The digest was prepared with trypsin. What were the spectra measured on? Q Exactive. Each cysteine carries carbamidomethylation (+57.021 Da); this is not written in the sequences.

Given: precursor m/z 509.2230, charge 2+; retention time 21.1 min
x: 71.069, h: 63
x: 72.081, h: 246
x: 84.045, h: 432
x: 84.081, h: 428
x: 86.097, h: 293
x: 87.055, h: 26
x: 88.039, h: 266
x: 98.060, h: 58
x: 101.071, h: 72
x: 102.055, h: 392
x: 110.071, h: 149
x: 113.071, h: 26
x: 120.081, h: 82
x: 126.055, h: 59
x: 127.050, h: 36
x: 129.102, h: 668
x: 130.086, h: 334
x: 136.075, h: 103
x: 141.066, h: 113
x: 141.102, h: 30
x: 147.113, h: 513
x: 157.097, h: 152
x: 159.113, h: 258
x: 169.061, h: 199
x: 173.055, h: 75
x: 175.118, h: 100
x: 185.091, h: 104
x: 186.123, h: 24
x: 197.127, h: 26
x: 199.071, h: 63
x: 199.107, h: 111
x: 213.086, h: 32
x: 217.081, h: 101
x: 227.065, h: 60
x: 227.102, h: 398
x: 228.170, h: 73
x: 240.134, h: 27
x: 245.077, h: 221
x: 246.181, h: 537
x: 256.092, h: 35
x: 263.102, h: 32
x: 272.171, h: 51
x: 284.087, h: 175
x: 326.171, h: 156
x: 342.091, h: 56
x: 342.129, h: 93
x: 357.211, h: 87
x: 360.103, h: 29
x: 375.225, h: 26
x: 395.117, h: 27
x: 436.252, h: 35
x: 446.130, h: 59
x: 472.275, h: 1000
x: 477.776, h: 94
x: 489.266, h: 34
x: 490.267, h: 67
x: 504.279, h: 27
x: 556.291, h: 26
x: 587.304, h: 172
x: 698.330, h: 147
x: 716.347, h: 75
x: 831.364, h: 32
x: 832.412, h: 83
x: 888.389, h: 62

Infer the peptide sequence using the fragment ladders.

From precursor m/z 509.2230 and charge 2+, the neutral mass comes to 1016.431 Da.

y series read C-terminus first; origin at water plus a proton (19.018):
y1 147.113: +128.095 = K
y2 246.181: +99.068 = V
y3 375.225: +129.044 = E
y4 472.275: +97.050 = P
y5 587.304: +115.029 = D
y6 716.347: +129.043 = E
y7 831.364: +115.017 = D
y8 888.389: +57.025 = G
Last y ion to whole peptide (MH+): 129.05 = E

Peptide: EGDEDPEVK | calculated mass: 1016.430 Da.

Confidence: secure, 99%
Explained peaks: 472.275 -> y4, 129.102 -> y1-H2O, 246.181 -> y2, 147.113 -> y1, 84.045 -> Imm-E-H2O, 84.081 -> Imm-K-NH3, 227.102 -> int. PE, 102.055 -> a1, 130.086 -> y1-NH3, 88.039 -> Imm-D, 72.081 -> Imm-V, 245.077 -> int. DE, 169.061 -> b2-H2O, 284.087 -> b3-H2O, 587.304 -> y5, 326.171 -> int. PEV, 698.330 -> y6-H2O, 199.107 -> int. PE-CO, 185.091 -> int. DP-CO, 217.081 -> int. DE-CO, 342.129 -> int. EDP, 357.211 -> y3-H2O, 716.347 -> y6, 173.055 -> int. GD, 228.170 -> y2-H2O, 888.389 -> y8, 227.065 -> int. DE-H2O, 342.091 -> int. DED-H2O, 831.364 -> y7, 213.086 -> int. DP, 360.103 -> int. DED, 375.225 -> y3